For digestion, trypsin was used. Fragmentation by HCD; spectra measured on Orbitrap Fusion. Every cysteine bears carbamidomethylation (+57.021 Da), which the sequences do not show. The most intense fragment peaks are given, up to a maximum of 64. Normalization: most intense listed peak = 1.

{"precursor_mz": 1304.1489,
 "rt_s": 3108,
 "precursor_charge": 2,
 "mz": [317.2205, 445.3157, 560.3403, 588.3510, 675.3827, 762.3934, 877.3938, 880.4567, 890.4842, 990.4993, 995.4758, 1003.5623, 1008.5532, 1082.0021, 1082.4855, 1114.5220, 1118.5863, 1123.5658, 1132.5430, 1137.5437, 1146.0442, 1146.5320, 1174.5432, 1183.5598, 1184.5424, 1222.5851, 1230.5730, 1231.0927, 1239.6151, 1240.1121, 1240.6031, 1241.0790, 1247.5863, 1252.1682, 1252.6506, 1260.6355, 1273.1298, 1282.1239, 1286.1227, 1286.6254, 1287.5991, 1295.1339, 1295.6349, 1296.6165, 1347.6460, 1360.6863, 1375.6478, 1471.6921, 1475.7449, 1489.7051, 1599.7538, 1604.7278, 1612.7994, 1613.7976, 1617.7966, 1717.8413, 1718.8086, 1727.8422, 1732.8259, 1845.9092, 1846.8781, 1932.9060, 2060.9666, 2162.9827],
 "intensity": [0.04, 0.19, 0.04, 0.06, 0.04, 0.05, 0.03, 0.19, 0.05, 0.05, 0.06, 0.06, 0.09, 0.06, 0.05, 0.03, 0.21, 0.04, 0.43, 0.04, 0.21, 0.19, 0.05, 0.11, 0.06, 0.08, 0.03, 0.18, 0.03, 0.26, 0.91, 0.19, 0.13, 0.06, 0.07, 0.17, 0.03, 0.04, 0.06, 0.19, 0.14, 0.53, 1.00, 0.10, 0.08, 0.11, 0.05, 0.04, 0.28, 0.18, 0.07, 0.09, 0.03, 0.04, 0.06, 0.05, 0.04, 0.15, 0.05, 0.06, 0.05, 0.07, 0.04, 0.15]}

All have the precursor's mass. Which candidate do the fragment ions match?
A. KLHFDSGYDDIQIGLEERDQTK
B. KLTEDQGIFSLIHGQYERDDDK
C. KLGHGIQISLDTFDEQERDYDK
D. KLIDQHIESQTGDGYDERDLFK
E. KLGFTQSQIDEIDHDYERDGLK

E fits best. Matched ions (b and y): 3 for A, 4 for B, 4 for C, 3 for D and 22 for E.

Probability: 0.99
Peak labels: {"prec-NH3++": 1295.6349, "prec-H2O++": 1295.1339, "y_9+": 1132.5430, "b_13+": 1475.7449, "y_21++": 1240.1121, "b_10+": 1118.5863, "b_19++": 1146.0442, "y_7+": 880.4567, "y_19-NH3++": 1146.5320, "b_21++": 1231.0927, "y_12+": 1489.7051, "b_15+": 1727.8422, "y_10+": 1247.5863, "y_20++": 1183.5598, "y_13+": 1604.7278, "b_21-NH3++": 1222.5851, "y_16+": 1932.9060, "b_9+": 1003.5623, "y_15+": 1845.9092, "y_8+": 995.4758, "y_5+": 588.3510, "b_20++": 1174.5432, "y_14+": 1717.8413, "b_8+": 890.4842, "y_3+": 317.2205, "y_12-H2O+": 1471.6921, "y_17+": 2060.9666, "b_6+": 675.3827, "b_14+ isotope": 1613.7976, "b_19-NH3++": 1137.5437, "b_14+": 1612.7994, "y_9-H2O+": 1114.5220}